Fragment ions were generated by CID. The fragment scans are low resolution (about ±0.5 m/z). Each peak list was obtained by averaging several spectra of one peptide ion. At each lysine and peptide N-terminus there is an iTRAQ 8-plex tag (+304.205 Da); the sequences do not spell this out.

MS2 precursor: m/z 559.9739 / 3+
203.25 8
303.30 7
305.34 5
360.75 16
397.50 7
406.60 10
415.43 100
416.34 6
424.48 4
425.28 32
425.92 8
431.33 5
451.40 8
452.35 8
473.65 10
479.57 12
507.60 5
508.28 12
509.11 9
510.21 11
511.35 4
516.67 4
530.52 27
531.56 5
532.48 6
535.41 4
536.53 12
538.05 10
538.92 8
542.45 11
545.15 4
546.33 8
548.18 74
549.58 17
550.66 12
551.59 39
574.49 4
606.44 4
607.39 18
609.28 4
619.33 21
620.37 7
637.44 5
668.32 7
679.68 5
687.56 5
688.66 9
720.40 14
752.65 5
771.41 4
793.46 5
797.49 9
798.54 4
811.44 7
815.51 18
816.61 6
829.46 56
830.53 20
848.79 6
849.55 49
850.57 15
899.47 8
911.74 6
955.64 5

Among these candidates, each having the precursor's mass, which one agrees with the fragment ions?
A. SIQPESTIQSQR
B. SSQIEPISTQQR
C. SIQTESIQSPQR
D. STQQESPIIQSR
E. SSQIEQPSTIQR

Choose B, SSQIEPISTQQR. Tally of matched b and y ions: 1 for A, 11 for B, 2 for C, 0 for D and 9 for E.

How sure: secure, 99%
Fragment assignments:
303.30: y2
360.75: b4^2
415.43: y7^2
425.28: b5^2
431.33: y3
451.40: a2
473.65: b6^2
530.52: b7^2
536.53: y9^2
607.39: b3
619.33: y5
620.37: y5 isotope
688.66: b10^2
720.40: b4
811.44: y7-18
829.46: y7
830.53: y7 isotope
849.55: b5
850.57: b5 isotope